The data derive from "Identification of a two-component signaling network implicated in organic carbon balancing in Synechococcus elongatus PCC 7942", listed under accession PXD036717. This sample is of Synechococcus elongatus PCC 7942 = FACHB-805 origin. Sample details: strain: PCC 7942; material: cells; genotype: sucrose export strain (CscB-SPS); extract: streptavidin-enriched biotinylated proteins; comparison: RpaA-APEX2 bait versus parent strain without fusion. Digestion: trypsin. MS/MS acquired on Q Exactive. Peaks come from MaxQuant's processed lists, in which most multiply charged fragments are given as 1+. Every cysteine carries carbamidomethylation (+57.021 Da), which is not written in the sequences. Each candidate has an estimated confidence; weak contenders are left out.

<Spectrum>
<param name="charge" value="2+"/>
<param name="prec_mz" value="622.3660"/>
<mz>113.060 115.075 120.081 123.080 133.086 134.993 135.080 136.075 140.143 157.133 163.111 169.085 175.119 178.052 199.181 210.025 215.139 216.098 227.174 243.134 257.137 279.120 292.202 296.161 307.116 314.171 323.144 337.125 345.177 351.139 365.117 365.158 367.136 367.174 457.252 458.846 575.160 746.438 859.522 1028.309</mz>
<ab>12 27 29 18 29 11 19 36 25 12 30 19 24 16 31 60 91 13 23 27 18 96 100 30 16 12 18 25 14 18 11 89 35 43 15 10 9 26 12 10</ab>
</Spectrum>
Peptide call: EIAALSALIQSK
ID confidence: 90%
PTMs: none
Elemental formula: C55H98N14O18
Mass error: -0.7 ppm
Bonds covered: 4 of 11
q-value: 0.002
Order taken from the database: E1-I2, S6-K12
Labelled peaks: 215.139 = a2; 296.161 = b3-H2O; 243.134 = b2; 746.438 = y7; 345.177 = y3-NH3; 859.522 = y8; 314.171 = b3